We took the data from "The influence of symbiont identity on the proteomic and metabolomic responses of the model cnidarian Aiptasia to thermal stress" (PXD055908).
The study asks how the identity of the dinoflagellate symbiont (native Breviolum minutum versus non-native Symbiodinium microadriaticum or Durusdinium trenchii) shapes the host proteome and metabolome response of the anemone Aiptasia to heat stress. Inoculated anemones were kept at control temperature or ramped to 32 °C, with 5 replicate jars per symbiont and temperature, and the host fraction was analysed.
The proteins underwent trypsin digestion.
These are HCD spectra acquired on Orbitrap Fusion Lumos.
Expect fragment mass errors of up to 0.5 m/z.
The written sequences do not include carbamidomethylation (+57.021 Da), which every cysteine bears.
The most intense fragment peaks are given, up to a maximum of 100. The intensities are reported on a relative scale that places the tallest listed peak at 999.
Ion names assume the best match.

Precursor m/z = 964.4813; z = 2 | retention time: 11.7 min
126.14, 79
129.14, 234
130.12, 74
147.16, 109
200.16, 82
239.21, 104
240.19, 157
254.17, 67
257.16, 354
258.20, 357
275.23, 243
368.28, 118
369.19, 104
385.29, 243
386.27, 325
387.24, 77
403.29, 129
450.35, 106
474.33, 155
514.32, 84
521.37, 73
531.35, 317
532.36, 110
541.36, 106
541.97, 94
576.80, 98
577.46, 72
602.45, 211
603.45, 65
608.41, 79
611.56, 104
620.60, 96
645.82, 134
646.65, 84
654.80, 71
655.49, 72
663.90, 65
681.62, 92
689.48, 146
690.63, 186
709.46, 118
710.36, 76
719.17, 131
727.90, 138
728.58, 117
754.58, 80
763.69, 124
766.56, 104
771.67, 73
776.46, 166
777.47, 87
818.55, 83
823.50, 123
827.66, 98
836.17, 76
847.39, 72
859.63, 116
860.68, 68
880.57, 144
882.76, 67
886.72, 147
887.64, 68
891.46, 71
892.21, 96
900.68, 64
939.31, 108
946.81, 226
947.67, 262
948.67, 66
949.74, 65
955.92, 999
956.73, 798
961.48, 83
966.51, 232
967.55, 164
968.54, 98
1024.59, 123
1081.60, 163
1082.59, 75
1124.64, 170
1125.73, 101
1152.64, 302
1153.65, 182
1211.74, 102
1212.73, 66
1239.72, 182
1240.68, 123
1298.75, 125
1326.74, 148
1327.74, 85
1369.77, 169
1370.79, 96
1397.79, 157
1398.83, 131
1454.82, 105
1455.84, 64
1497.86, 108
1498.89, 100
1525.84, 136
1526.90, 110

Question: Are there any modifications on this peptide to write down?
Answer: No, none to report.

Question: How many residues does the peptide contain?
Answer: 22 residues long.

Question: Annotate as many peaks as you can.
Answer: [(129.14, "a1 or y1-H2O"), (147.16, "y1"), (254.17, "b2"), (257.16, "y2-H2O"), (258.20, "y2-NH3"), (275.23, "y2"), (385.29, "y3-H2O"), (386.27, "y3-NH3"), (387.24, "y3-NH3 M+1"), (403.29, "y3"), (450.35, "b4"), (474.33, "y4"), (514.32, "y5-NH3"), (521.37, "b5"), (531.35, "y5"), (532.36, "y5 M+1"), (541.36, "b13 2+"), (602.45, "y6"), (603.45, "y6 M+1"), (608.41, "b6"), (663.90, "b16 2+"), (689.48, "y7"), (709.46, "b7"), (766.56, "b8"), (776.46, "y8"), (777.47, "y8 M+1"), (823.50, "b9"), (847.39, "y9"), (880.57, "b10"), (886.72, "y21 2+"), (891.46, "b21 2+"), (955.92, "precursor-H2O 2+"), (961.48, "y11"), (1024.59, "b12"), (1081.60, "b13"), (1082.59, "b13 M+1"), (1124.64, "a14"), (1152.64, "b14"), (1153.65, "b14 M+1"), (1239.72, "b15"), (1240.68, "b15 M+1"), (1298.75, "a16"), (1326.74, "b16"), (1327.74, "b16 M+1"), (1369.77, "a17"), (1397.79, "b17"), (1398.83, "b17 M+1"), (1454.82, "b18"), (1455.84, "b18 M+1"), (1525.84, "b19"), (1526.90, "b19 M+1")]

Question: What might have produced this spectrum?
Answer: RPPVASTGGGSGGASSAGAQQK
Est. probability: 0.99
Lower-ranked matches: none

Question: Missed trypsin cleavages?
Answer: Zero missed sites.

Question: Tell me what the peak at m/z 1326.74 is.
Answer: Ion: b16. m/z: 1326.74. Corresponds to the first 16 residues (RPPVASTGGGSGGASS), charge 1+.